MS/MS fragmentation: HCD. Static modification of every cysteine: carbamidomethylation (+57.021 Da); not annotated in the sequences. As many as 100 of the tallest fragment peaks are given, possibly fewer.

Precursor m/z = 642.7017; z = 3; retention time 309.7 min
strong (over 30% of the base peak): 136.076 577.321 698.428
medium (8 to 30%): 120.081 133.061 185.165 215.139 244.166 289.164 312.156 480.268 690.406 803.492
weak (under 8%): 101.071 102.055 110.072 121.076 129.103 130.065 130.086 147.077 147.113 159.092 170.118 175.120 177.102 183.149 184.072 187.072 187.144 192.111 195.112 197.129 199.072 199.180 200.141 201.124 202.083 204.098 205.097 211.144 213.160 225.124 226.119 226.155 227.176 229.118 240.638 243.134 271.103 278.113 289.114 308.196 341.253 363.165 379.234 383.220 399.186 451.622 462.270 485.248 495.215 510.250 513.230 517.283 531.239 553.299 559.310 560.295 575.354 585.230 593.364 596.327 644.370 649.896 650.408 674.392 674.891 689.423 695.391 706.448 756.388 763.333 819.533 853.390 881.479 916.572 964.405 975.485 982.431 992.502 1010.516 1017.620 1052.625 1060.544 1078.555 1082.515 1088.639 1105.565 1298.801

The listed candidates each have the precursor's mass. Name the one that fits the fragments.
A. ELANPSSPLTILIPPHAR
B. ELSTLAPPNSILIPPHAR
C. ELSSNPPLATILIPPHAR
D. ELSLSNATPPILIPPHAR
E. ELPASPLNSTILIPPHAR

The answer is C. Matching the b and y ions to the spectrum gives 13 for A, 12 for B, 16 for C, 12 for D and 13 for E.

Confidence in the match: near certain, 99%
Explained peaks: 102.055 a1, 110.072 H immonium, 175.120 y1, 183.149 int(PL-CO), 184.072 int(SN-H2O), 192.111 y3++, 195.112 int(PP), 199.180 int(IL-CO), 201.124 int(LS), 202.083 int(SN), 211.144 int(PL), 215.139 a2, 225.124 b2-H2O, 227.176 int(IL), 240.638 y4++, 243.134 b2, 271.103 int(SSN-H2O), 289.114 int(SSN), 289.164 y5++, 308.196 int(PPL), 312.156 b3-H2O, 379.234 int(PPLA), 399.186 b4-H2O, 480.268 y4, 513.230 b5-H2O, 531.239 b5, 560.295 y5-NH3, 577.321 y5, 593.364 int(PPLATI), 649.896 y12++, 689.423 y13-H2O++, 690.406 y6, 698.428 y13++, 803.492 y7, 916.572 y8, 992.502 b10-H2O, 1010.516 b10, 1017.620 y9, 1298.801 y12